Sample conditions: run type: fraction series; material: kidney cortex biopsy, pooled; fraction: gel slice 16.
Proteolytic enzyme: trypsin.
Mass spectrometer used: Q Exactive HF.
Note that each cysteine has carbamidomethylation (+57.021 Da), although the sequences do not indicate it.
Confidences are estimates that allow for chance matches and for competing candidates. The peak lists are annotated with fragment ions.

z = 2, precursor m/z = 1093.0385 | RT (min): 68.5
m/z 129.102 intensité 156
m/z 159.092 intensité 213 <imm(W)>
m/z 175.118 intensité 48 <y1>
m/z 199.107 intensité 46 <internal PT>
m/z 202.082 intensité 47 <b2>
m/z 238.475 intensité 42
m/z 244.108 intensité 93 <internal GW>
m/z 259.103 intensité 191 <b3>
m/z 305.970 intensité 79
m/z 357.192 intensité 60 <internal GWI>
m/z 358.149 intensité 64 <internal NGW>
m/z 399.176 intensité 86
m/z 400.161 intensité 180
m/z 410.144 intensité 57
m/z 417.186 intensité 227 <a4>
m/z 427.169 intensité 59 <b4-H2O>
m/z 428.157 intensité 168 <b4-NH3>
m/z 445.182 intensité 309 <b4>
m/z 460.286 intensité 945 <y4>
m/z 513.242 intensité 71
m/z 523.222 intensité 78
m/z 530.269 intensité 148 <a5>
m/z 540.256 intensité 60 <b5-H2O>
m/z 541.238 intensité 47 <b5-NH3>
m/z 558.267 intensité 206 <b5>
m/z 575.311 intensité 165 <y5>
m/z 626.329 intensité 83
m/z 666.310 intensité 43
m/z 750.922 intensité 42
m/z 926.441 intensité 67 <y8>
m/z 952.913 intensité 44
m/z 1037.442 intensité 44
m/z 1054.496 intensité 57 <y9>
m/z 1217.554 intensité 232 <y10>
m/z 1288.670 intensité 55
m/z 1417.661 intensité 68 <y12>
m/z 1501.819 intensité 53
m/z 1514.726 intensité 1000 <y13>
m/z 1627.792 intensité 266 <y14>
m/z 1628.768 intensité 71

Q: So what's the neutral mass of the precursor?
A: Result 2184.062 Da; calc: (m/z − 1.00728) × 2.

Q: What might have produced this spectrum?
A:
#1 SNGWILPTVYQGMYN[Deamidated]AITR, firm

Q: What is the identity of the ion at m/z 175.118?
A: Peak m/z 175.118 -> y1: the last residue (R), charge 1+.

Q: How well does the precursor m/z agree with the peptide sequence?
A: -2.3 ppm, based on a calculated m/z of 1093.0410.